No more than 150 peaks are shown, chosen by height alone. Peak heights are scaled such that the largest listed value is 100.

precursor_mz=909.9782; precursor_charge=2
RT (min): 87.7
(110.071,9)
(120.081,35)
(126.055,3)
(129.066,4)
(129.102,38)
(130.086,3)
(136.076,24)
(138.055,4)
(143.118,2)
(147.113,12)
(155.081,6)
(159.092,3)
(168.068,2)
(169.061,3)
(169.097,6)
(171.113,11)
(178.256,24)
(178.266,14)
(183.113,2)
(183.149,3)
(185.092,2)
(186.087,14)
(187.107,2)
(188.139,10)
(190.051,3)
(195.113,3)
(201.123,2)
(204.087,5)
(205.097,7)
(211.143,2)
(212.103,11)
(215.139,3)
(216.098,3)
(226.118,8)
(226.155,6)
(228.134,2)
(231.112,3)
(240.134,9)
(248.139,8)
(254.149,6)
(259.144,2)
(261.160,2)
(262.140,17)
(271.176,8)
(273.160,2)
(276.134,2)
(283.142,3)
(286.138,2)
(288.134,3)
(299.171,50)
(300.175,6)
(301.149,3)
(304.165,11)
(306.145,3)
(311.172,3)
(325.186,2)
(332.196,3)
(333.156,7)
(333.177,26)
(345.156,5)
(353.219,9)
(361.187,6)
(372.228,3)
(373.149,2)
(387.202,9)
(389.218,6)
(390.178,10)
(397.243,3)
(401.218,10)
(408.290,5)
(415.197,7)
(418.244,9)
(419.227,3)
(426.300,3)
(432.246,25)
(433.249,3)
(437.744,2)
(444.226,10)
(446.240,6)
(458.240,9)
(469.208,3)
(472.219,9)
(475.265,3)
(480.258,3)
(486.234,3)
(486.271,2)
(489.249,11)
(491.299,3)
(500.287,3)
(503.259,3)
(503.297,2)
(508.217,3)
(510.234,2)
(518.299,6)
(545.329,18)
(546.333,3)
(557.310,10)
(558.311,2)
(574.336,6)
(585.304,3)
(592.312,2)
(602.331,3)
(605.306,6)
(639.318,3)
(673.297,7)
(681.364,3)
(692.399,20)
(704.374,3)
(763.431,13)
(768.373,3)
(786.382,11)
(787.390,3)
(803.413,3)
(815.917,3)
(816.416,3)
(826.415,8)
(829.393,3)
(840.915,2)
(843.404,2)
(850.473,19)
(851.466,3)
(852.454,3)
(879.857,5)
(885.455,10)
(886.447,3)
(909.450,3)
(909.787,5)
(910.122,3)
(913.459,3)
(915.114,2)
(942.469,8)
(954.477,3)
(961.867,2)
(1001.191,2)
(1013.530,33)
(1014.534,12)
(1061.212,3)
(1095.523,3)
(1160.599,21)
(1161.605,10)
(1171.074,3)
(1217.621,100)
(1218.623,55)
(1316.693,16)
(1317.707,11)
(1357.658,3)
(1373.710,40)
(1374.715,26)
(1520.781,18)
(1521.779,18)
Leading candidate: IGQFGVGFYSAFLVADK
Estimated confidence: 0.99
Not ruled out: none found
Elemental formula: C88H127N19O23; Theoretical neutral mass: 1817.9352 Da; Error: +3.6 ppm; Share of listed intensity explained: 65%; Bond coverage: 15 of 16; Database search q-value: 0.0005
Ion assignments:
- 147.113: y1
- 262.140: y2
- 333.177: y3
- 432.246: y4
- 545.329: y5
- 692.399: y6
- 763.431: y7
- 850.473: y8
- 1013.530: y9
- 1160.599: y10
- 1217.621: y11
- 1316.693: y12
- 1373.710: y13
- 1520.781: y14
- 171.113: b2
- 299.171: b3
- 446.240: b4
- 503.259: b5
- 602.331: b6
- 129.102: y1-H2O
- 130.086: y1-NH3
- 815.917: y15-H2O 2+
- 486.234: b5-NH3
- 585.304: b6-NH3
- 143.118: a2
- 271.176: a3
- 418.244: a4
- 475.265: a5
- 574.336: a6
- 186.087: int(GQ)
- 205.097: int(FG)
- 248.139: int(QF-CO)
- 261.160: int(FL)
- 276.134: int(QF)
- 286.138: int(VAD)
- 288.134: int(SAF-H2O)
- 304.165: int(FGV)
- 306.145: int(SAF)
- 332.196: int(AFL)
- 333.156: int(GQF)
- 361.187: int(FGVG)
- 390.178: int(GQFG)
- 419.227: int(SAFL)
- 469.208: int(FYSA)
- 120.081: imm F
- 136.076: imm Y
- 300.175: b3 iso1
- 433.249: y4 iso1
- 546.333: y5 iso1
- 816.416: y15-H2O 2+ iso1
- 1014.534: y9 iso1
- 1161.605: y10 iso1
- 1218.623: y11 iso1
- 1317.707: y12 iso1
- 1374.715: y13 iso1
- 1521.779: y14 iso1

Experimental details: The analysed material came from Homo sapiens. Sample conditions: material: brain tumor tissue; clinical group: medulloblastoma; extract: HLA class II immunoprecipitation (Tü39 and L243). The workflow contained no protease digestion step. Which instrument and fragmentation? Orbitrap Fusion Lumos and HCD.